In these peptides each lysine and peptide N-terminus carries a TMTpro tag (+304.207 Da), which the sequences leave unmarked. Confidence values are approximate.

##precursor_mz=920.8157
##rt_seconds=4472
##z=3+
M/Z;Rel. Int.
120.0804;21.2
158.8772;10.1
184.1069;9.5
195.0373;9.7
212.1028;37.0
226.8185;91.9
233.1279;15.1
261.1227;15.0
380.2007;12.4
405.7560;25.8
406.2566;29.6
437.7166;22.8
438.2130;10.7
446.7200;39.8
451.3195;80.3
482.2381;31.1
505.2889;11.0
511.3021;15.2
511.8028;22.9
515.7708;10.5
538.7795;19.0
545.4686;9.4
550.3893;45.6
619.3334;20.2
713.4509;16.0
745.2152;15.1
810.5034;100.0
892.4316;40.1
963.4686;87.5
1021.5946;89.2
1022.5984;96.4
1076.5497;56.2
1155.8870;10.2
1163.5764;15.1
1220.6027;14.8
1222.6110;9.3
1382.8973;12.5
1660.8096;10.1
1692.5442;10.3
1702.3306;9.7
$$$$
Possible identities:
  AEGGTGDAISGFEGSVPNPYVK: almost certain
PTMs: only the fixed ones
Calculated monoisotopic mass: 2759.4263 Da
Intensity explained: 67%
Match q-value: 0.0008
Neutral mass: 2759.425 Da
Annotated peaks: 451.3195 [y1], 550.3893 [y2], 713.4509 [y3], 810.5034 [y4], 405.7560 [y4++], 1021.5946 [y6], 511.3021 [y6++], 505.2889 [b2], 619.3334 [b4], 892.4316 [b7], 963.4686 [b8], 1076.5497 [b9], 1163.5764 [b10], 1220.6027 [b11], 184.1069 [int. PN-CO], 212.1028 [int. PN], 233.1279 [int. PY-CO], 261.1227 [int. PY], 120.0804 [imm. F], 1022.5984 [y6 M+1]

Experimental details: Enzymatic digestion was performed using trypsin. Data were collected on Orbitrap Fusion Lumos.